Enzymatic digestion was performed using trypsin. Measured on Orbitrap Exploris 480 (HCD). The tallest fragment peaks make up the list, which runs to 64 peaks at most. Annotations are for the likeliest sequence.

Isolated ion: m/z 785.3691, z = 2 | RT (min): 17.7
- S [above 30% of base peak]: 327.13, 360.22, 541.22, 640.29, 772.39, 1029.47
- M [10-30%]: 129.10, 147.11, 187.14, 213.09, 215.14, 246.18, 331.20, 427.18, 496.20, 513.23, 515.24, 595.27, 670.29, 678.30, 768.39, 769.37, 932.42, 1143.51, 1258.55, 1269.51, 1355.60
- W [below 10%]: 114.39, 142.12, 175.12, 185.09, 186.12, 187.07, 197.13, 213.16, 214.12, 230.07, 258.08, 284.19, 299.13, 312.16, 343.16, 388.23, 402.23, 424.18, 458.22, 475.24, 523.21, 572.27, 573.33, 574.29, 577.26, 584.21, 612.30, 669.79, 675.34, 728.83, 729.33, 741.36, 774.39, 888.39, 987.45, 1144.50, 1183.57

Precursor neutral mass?
1568.724 Da, found by subtracting 1.00728 from the m/z and multiplying the difference by 2.

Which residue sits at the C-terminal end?
Arginine, i.e. R.

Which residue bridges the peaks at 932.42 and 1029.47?
gap=97.05; residue=proline (P); residue mass=97.05

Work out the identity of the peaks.
175.12: y1 +R; 388.23: y3 +VN; 574.29: y5 +GE; 675.34: y6 +T; 772.39: y7 +P; 932.42: y8 +C[+57.0215]; 1029.47: y9 +P; 515.24: y9²⁺; 1143.51: y10 +N; 572.27: y10²⁺; 1258.55: y11 +D; 1355.60: y12 +P; 678.30: y12²⁺; 728.83: y13²⁺ +T; 215.14: b2 +IT; 669.79: y12-NH3²⁺; 197.13: b2-H2O; 187.14: a2; 284.19: a3; 185.09: PD-CO internal; 186.12: VN-CO internal; 187.07: GE internal; 213.09: PD internal; 214.12: VN internal; 327.13: PDN internal; 343.16: EVN internal; 424.18: PDNP internal; 584.21: PDNPC[+57.0215] internal; 670.29: y12-NH3²⁺ iso1

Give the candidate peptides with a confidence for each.
ITPDNPC[+57.0215]PTGEVNR [0.99]